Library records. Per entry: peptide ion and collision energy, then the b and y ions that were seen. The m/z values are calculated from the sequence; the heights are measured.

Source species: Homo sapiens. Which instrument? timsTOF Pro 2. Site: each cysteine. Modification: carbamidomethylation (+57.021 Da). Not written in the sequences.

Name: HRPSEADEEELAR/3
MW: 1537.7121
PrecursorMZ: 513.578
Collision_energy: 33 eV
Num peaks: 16
246.156 219 y2
294.167 361 b2
359.240 196 y3
397.183 999 b7^2
488.283 138 y4
607.295 571 b5
617.325 245 y5
701.334 339 y12^2
746.368 147 y6
793.359 606 b7
861.395 116 y7
922.401 424 b8
932.432 187 y8
1051.444 281 b9
1061.475 103 y9
1148.507 40 y10

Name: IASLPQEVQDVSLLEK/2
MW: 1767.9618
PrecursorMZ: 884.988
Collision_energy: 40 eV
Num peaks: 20
272.160 999 b3
385.245 765 b4
389.239 146 y3
482.297 240 b5
502.324 368 y4
589.356 415 y5
610.356 374 b6
688.424 257 y6
739.398 415 b7
803.451 491 y7
838.467 117 b8
931.509 602 y8
966.525 345 b9
1030.578 280 y9
1081.552 409 b10
1159.620 53 y10
1180.621 146 b11
1287.679 187 y11
1384.732 403 y12
1584.848 58 y14

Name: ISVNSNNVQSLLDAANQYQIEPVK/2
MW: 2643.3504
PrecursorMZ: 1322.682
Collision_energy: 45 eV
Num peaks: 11
343.234 719 y3
585.361 333 y5
828.421 403 b8
876.483 175 y7
956.480 596 b9
1004.541 175 y8
1043.512 999 b10
1156.596 526 b11
1189.621 473 y10
1269.680 158 b12
1488.769 824 y13

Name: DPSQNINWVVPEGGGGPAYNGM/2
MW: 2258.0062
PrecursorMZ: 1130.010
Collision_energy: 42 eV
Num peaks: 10
321.123 888 y3
652.276 999 y6
655.305 488 b6
955.427 566 b8
1054.495 577 b9
1106.457 577 y12
1153.564 278 b10
1205.526 266 y13
1379.659 710 b12
1604.716 355 y16

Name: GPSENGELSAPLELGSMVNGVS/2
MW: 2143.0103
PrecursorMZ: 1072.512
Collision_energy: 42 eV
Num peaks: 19
371.156 674 b4
376.183 824 y4
475.251 887 y5
542.221 849 b6
671.263 549 b7
750.345 787 y8
784.347 837 b8
863.429 412 y9
871.379 887 b9
942.416 999 b10
992.472 799 y10
1105.556 599 y11
1152.553 225 b12
1202.609 562 y12
1273.646 637 y13
1281.596 500 b13
1394.680 362 b14
1473.762 250 y15
1669.774 637 b17

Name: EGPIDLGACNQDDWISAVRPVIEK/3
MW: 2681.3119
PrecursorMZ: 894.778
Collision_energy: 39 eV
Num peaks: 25
389.239 516 y3
397.208 688 b4
499.803 999 y9^2
512.235 508 b5
556.345 688 y10^2
585.361 770 y5
625.319 377 b6
649.385 606 y11^2
682.341 483 b7
741.462 328 y6
753.378 557 b8
764.412 418 y13^2
840.530 270 y7
885.463 631 y15^2
911.567 500 y8
965.478 852 y16^2
998.599 426 y9
1000.997 761 y17^2
1029.507 688 y18^2
1086.049 950 y19^2
1143.563 344 y20^2
1200.105 835 y21^2
1204.089 704 b22^2
1248.631 74 y22^2
1270.537 377 b12

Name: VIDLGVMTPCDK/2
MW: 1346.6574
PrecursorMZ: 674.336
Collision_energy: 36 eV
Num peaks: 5
328.187 999 b3
519.223 585 y4
751.311 792 y6
907.401 901 y8
1135.512 901 y10